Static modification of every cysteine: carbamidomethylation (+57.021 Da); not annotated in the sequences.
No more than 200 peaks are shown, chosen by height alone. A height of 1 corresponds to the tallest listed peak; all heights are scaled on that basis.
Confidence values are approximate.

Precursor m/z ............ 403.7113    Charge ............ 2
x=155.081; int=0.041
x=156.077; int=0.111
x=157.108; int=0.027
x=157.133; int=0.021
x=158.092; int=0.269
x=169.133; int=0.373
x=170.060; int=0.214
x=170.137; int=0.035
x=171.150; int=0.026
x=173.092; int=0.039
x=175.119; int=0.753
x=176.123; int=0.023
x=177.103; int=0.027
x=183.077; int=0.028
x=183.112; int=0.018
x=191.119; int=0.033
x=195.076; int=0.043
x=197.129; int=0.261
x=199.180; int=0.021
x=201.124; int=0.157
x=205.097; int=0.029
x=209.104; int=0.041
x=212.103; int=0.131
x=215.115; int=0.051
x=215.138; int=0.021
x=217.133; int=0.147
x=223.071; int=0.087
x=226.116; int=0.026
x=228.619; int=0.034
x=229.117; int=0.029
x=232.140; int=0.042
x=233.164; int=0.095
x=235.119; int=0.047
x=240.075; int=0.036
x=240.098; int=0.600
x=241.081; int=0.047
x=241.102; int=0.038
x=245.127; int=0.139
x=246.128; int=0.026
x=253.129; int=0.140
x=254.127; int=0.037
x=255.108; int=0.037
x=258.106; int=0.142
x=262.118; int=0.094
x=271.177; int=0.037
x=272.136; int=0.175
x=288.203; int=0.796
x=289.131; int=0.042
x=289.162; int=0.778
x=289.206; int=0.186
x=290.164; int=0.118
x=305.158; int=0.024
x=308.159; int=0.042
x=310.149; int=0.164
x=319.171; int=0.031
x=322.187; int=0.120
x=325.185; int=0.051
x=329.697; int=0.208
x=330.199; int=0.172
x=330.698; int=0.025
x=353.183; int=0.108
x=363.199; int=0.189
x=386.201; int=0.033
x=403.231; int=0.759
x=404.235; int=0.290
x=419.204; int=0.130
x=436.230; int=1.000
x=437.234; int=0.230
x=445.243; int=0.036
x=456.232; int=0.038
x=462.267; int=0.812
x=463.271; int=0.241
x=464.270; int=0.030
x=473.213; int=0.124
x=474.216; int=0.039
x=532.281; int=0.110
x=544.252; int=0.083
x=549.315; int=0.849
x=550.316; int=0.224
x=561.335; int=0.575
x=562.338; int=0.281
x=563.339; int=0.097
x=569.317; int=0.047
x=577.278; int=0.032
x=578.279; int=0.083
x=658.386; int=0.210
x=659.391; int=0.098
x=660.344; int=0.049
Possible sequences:
#1 EQLFGGR (firm, 99%)
Modifications: none
Formula: C35H55N11O11
Calculated monoisotopic mass: 805.4083 Da
Error: -0.3 ppm
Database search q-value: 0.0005
Protein match: Type IV pilus inner membrane component PilM (pilM, G3XD28)
Measured neutral mass: 805.408 Da
Peak assignments:
| m/z | ion |
|---|---|
| 175.12 | y1 |
| 232.14 | y2 |
| 289.16 | y3 |
| 436.23 | y4 |
| 549.32 | y5 |
| 258.11 | b2 |
| 157.11 | y1-H2O |
| 158.09 | y1-NH3 |
| 215.12 | y2-NH3 |
| 272.14 | y3-NH3 |
| 419.20 | y4-NH3 |
| 660.34 | y6-NH3 |
| 240.10 | b2-H2O |
| 241.08 | b2-NH3 |
| 353.18 | b3-H2O |
| 177.10 | internal-FG-CO |
| 205.10 | internal-FG |
| 262.12 | internal-FGG |
| 176.12 | y1 13C |
| 241.10 | b2-H2O 13C |
| 290.16 | y3 13C |
| 437.23 | y4 13C |
| 550.32 | y5 13C |
Likely also present: FPVVTSR [z=2] - b2 245.13, y3 363.20, y4 462.27, y5 561.34, y6 658.39

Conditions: Derived from Pseudomonas aeruginosa PAO1. Experimental condition: material: cells; medium: M9 minimal medium; time: 16 h (mid-log phase). Proteins were proteolysed with trypsin. Instrument of acquisition: Q Exactive.